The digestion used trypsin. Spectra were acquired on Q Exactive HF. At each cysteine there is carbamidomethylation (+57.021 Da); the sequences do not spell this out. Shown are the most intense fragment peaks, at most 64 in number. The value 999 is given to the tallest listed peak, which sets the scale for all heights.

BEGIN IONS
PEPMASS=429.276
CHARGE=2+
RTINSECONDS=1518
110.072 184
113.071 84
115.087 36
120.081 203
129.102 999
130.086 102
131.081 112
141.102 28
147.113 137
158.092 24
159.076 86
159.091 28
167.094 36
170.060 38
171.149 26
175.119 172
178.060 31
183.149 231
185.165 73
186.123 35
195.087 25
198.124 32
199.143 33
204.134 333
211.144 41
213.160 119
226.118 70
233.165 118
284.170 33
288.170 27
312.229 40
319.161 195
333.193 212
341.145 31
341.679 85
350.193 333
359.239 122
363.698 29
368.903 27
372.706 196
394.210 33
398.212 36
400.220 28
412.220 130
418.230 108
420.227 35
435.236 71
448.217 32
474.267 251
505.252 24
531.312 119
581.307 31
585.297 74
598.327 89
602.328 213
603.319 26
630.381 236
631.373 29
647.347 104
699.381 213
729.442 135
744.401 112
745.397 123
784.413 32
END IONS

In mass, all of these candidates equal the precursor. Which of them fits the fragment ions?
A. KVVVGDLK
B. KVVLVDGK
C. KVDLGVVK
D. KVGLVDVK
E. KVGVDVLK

Answer: B (KVVLVDGK). The number of matched b and y ions is 4 for A, 6 for B, 3 for C, 3 for D and 3 for E.

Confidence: 0.99
Matched peaks:
129.102 y1-H2O
130.086 y1-NH3
147.113 y1
186.123 y2-H2O
204.134 y2
211.144 b2-NH3
312.229 int VVL
319.161 y3
400.220 y4-H2O
418.230 y4
531.312 y5
630.381 y6